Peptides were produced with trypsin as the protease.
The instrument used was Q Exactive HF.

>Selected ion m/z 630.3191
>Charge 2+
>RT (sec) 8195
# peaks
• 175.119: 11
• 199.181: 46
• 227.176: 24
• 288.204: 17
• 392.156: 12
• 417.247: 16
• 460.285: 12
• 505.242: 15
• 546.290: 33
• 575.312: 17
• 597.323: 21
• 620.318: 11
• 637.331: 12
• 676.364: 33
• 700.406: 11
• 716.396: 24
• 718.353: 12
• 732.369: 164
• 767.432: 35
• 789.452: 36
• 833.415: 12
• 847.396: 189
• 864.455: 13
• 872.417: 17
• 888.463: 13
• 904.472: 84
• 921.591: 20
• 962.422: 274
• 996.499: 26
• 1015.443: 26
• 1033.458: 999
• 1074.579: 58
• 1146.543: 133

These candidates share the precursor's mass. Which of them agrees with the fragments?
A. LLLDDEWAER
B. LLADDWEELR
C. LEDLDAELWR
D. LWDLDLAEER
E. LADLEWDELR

B = LLADDWEELR. Matched b and y ions stand at 4 for A, 10 for B, 2 for C, 2 for D and 6 for E.

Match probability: 0.99
Ions assigned:
175.12 y(1)
199.18 a(2)
227.18 b(2)
288.20 y(2)
417.25 y(3)
546.29 y(4)
732.37 y(5)
847.40 y(6)
962.42 y(7)
1015.44 y(8)-H2O
1033.46 y(8)
1146.54 y(9)